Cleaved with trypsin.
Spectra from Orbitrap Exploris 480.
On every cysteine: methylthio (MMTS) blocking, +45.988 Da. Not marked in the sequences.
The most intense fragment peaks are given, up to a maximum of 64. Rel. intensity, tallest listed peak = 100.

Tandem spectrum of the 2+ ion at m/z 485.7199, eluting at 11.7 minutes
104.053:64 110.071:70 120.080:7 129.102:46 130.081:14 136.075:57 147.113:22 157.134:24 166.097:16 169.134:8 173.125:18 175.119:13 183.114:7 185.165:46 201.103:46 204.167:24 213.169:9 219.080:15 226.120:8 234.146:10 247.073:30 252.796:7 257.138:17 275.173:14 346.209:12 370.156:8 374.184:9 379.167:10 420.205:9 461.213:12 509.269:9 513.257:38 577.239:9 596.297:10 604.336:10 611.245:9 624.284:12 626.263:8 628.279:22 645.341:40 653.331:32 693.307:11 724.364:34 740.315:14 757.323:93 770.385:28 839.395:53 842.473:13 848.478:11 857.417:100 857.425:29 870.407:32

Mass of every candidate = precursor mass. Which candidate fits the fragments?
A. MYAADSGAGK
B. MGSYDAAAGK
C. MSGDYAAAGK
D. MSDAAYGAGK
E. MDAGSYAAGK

E
Counting the matched b and y ions gives 4 for A, 5 for B, 6 for C, 5 for D and 10 for E.

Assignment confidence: very strong
Ion assignments: y1 = 147.113, y3 = 275.173, y4 = 346.209, y5 = 509.269, y6 = 596.297, y7 = 653.331, y8 = 724.364, y9 = 839.395, y9 2+ = 420.205, b2 = 247.073, y1-H2O = 129.102, a2 = 219.080, imm M = 104.053, imm Y = 136.075